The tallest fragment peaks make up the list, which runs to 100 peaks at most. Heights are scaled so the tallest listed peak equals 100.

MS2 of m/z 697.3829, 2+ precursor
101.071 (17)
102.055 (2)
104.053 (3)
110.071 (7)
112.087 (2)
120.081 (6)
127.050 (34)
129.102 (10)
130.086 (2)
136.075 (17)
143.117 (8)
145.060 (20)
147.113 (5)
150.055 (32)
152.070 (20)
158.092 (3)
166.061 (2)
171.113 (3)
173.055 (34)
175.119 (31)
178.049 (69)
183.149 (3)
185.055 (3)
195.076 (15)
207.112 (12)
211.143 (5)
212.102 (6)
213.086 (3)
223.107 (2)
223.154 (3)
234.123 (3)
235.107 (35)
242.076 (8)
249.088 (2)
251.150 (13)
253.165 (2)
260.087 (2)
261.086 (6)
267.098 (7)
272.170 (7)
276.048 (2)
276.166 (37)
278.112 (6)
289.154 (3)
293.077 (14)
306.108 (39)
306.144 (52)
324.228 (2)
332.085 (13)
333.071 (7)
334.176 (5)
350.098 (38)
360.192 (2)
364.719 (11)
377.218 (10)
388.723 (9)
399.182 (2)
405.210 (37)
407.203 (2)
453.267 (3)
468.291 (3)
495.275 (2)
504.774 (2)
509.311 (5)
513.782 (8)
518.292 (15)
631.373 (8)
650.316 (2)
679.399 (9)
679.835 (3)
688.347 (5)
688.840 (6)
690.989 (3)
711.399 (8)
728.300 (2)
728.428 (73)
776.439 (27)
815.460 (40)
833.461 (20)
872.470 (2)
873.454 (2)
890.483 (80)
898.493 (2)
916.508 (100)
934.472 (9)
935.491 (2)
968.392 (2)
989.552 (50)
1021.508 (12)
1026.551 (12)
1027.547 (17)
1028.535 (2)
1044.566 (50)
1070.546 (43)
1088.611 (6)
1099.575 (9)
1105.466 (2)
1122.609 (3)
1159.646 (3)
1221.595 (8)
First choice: AYAVVGGPPGGPPVR (99%)
Mods: none
Chemical formula: C64H100N18O17
Calculated mass: 1392.7514 Da
Bonds covered: 8 of 14
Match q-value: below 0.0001
Order not fixed by the main ion series: A1-Y2, P8-G11, P12-V14
Annotated peaks: 112.087: imm R-NH3, 136.075: imm Y, 158.092: y1-NH3, 175.119: y1, 207.112: a2, 212.102: int(GGP), 235.107: b2, 306.144: b3, 334.176: int(YAV), 377.218: a4, 388.723: y8^2+, 405.210: b4, 468.291: y4, 495.275: y11^2+, 776.439: y8, 833.461: y9, 873.454: y10-NH3, 890.483: y10, 989.552: y11, 1088.611: y12, 1159.646: y13

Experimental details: Sample source (organism): Mus musculus. Recorded for this sample: strain: Pkd1 flox/flox; Pax8rtTA; TetOCre; material: primary kidney cell culture; extract: anti-Anks3 immunoprecipitate, 75 kDa gel band. Digestion protease: trypsin. The instrument was Q Exactive Plus.